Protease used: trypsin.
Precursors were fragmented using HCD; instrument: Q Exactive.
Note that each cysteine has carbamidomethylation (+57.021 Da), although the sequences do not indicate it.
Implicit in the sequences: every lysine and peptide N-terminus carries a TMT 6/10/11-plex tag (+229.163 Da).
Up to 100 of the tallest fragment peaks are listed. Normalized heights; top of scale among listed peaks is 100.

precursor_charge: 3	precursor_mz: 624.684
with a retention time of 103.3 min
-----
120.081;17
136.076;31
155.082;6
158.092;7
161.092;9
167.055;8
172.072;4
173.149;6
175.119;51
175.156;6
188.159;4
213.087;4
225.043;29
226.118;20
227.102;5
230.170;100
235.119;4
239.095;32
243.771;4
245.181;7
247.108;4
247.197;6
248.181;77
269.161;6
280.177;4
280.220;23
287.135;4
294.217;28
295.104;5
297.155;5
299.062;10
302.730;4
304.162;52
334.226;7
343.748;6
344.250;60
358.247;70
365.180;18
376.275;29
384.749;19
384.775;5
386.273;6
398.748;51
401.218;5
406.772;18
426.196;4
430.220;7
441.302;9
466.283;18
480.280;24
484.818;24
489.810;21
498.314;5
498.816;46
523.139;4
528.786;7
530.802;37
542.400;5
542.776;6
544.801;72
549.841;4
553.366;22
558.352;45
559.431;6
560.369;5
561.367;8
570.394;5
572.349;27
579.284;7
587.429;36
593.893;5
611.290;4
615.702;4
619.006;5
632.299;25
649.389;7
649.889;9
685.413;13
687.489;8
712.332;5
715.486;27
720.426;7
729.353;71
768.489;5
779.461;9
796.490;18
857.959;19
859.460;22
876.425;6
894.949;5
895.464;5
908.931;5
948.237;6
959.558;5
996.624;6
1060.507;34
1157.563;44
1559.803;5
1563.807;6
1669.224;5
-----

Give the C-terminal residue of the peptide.
Arginine (R).

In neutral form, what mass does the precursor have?
Neutral mass: 1871.030 Da; formula: (m/z − 1.00728) × 3.

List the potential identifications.
  KQPPSFPGAAEER [very high, 99%]

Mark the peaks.
  175.119 y1
  304.162 y2
  632.299 y6
  729.353 y7
  365.180 y7 2+
  876.425 y8
  1060.507 y10
  1157.563 y11
  579.284 y11 2+
  587.429 b1
  294.217 b1 2+
  715.486 b2
  358.247 b2 2+
  406.772 b3 2+
  996.624 b5
  498.816 b5 2+
  572.349 b6 2+
  649.389 b8 2+
  720.426 b10 2+
  158.092 y1-NH3
  287.135 y2-NH3
  712.332 y7-NH3
  489.810 b5-H2O 2+
  559.431 a1
  687.489 a2
  619.006 p-NH3 3+
  226.118 PGA internal
  297.155 PGAA internal
  426.196 PGAAE internal
  120.081 imm F
  230.170 tag ion
  649.889 b8 2+ iso1